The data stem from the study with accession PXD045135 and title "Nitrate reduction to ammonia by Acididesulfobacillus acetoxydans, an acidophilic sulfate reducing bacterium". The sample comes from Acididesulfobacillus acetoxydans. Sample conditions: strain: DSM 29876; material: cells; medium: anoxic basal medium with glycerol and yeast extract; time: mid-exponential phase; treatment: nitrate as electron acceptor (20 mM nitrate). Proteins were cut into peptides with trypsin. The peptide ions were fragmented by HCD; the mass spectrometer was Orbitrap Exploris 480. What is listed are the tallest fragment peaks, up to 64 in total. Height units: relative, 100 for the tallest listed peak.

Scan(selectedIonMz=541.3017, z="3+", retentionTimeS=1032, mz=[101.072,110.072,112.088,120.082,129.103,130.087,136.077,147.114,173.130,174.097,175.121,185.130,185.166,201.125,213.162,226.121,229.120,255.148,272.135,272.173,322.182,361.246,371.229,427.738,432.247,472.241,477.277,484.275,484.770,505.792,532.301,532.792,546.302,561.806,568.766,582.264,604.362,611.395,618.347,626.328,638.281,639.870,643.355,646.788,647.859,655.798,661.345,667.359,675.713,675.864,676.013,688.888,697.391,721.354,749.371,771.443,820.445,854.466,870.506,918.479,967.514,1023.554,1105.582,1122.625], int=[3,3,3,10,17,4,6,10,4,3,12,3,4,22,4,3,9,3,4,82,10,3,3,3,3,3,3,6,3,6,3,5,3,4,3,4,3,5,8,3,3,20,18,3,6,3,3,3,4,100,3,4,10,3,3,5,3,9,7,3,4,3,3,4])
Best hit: DIVEALQRPGRDPR (confidence 90%)
Modified residues: none | Chemical formula: C68H116N24O22 | Precursor mass error: +8.4 ppm | Matched intensity: 54% | Taxon: Acididesulfobacillus acetoxydans | Precursor neutral mass: 1620.883 Da | Order not shown by the fragments: D1-I2, E4-R11
Peak identities:
| m/z | ion |
|---|---|
| 175.121 | y1 |
| 272.173 | y2 |
| 647.859 | y11^2+ |
| 697.391 | y12^2+ |
| 229.120 | b2 |
| 618.347 | b11^2+ |
| 675.864 | b12^2+ |
| 255.148 | y2-NH3 |
| 667.359 | b12-NH3^2+ |
| 201.125 | a2 |
| 185.130 | int AL |
| 185.166 | int IV-CO |
| 213.162 | int IV |
| 272.135 | int RD |
| 101.072 | imm(Q) |
| 112.088 | imm(R-NH3) |